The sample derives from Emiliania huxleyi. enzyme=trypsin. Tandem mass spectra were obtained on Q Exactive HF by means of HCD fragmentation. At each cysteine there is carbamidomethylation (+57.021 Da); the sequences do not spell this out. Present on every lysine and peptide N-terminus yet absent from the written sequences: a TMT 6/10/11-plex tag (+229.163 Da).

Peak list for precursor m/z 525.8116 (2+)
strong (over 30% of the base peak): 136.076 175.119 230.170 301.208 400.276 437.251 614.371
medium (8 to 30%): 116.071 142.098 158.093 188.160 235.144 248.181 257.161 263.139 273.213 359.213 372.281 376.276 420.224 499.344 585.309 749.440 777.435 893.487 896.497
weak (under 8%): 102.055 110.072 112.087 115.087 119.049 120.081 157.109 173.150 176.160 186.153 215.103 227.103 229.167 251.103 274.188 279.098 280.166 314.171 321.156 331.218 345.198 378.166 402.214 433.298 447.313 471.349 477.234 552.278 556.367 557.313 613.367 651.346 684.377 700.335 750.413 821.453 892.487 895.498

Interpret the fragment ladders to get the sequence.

The precursor sits at m/z 525.8116 with charge 2+, so the neutral mass is 1049.609 Da.

With water plus a proton (19.018) as the starting point, the y ladder from the C-terminus reads:
y1 175.119: +156.101 = R
y2 274.188: +99.069 = V
y3 437.251: +163.063 = Y
y4 552.278: +115.027 = D
y5 651.346: +99.068 = V
y6 750.413: +99.067 = V
Interval from the last y ion to the full peptide (MH+): 300.20 = A with the terminal +229.16

b ladder as read from the N-terminus, with a proton (1.007) as the base:
b1 301.208: +300.201 = A with the terminal +229.16
b2 400.276: +99.068 = V
b3 499.344: +99.068 = V
b4 614.371: +115.027 = D
b5 777.435: +163.064 = Y
Step from the last b ion to MH+ less water: 255.17 = a mass that would fit R + V

Matched to AVVDYVR, 1049.607 Da calc.

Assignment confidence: 99%
Peak identities: y(1)+ (175.119), y(2)+ (274.188), y(3)+ (437.251), y(4)+ (552.278), y(5)+ (651.346), y(6)+ (750.413), b(1)+ (301.208), b(2)+ (400.276), b(3)+ (499.344), b(4)+ (614.371), b(5)+ (777.435), y(1)-H2O+ (157.109), y(1)-NH3+ (158.093), y(2)-NH3+ (257.161), y(3)-NH3+ (420.224), a(1)+ (273.213), a(2)+ (372.281), a(3)+ (471.349), a(5)+ (749.440), int VD (215.103), int YV-CO (235.144), int DY-CO (251.103), int YV (263.139), int DY (279.098), int VVD (314.171), int VDY (378.166), int VVDY (477.234), imm R-NH3 (112.087), imm Y (136.076), intact tag (230.170)